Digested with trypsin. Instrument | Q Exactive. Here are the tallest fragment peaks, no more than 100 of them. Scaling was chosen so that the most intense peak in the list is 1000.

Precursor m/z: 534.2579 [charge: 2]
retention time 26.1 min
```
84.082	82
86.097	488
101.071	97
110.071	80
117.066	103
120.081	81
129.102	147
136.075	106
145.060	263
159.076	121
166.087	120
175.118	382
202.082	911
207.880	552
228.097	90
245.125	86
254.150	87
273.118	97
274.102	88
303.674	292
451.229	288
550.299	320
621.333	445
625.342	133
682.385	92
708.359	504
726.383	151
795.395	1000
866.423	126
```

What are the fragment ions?
a2+ at 117.066 | imm F at 120.081 | b2+ at 145.060 | internal AS at 159.076 | y1+ at 175.118 | b3+ at 202.082 | a4+ at 245.125 | b4+ at 273.118 | y3+ at 451.229 | y4+ at 550.299 | y5+ at 621.333 | y6+ at 708.359 | y7+ at 795.395

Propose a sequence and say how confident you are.
SGGASSAVFER
Estimated confidence: very strong
Alternative assignments: nothing close

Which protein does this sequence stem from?
Glucokinase (glk, A0A8I1AQN7, Burkholderia cepacia), residues 336 to 346 (other genes whose proteins hold it: 1).

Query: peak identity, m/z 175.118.
m/z 175.118 is identified as y1+, representing the last residue (R), charge 1+.

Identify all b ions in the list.
b2, b3 and b4.